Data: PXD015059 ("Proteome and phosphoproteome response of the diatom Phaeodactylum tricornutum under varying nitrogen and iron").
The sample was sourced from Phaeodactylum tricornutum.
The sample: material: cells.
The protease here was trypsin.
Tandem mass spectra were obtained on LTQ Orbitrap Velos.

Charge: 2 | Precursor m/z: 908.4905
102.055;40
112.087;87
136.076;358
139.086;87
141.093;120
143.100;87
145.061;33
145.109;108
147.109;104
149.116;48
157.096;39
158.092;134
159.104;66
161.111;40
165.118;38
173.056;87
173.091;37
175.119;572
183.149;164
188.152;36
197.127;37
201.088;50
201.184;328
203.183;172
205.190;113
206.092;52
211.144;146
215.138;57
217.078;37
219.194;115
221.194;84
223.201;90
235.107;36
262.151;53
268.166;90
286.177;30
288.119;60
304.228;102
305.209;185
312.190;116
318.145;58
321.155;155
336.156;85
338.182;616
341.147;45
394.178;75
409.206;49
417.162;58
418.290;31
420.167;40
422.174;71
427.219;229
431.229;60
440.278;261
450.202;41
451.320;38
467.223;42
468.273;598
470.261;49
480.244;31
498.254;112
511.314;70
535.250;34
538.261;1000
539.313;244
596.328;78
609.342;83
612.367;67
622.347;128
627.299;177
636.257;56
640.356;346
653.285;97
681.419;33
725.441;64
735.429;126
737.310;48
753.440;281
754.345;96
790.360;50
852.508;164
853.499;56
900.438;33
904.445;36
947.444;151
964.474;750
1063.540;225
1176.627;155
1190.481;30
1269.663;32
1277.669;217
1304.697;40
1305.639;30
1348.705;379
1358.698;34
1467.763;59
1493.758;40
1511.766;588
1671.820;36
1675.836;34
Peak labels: 175.119 is y1 +R | 338.182 is y2 +Y | 467.223 is y3 +E | 538.261 is y4 +A | 653.285 is y5 +D | 754.345 is y6 +T | 964.474 is y8 +PI | 1063.540 is y9 +V | 1176.627 is y10 +L | 1277.669 is y11 +T | 1348.705 is y12 +A | 468.273 is b1 +(itraq8)-Y | 539.313 is b2 +A | 640.356 is b3 +T | 753.440 is b4 +L | 852.508 is b5 +V | 158.092 is y1-NH3 | 321.155 is y2-NH3 | 450.202 is y3-NH3 | 636.257 is y5-NH3 | 737.310 is y6-NH3 | 947.444 is y8-NH3 | 622.347 is b3-H2O | 735.429 is b4-H2O | 440.278 is a1 | 511.314 is a2 | 612.367 is a3 | 173.091 is internal AT | 183.149 is internal PI-CO | 197.127 is internal VP | 201.088 is internal AE | 211.144 is internal PI | 215.138 is internal TL | 268.166 is internal ATL-H2O | 286.177 is internal ATL | 288.119 is internal TDA | 312.190 is internal PIT | 417.162 is internal TDAE | 427.219 is internal PITD | 498.254 is internal PITDA | 627.299 is internal PITDAE | 102.055 is immonium E | 112.087 is immonium R-NH3 | 136.076 is immonium Y | 305.209 is cleaved tag
Candidate peptides: {"(itraq8)-YATLVPITDAEYR": "99%"}
Error: -3.1 ppm
Share of listed intensity explained: 69%
Cleavages seen: 11 of 12
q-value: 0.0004
Protein: peptidylprolyl isomerase (PHATRDRAFT_bd1648, B7S404)
Position in protein: 219-231
Precursor neutral mass: 1814.966 Da
Residues whose order the peaks leave open: P6-I7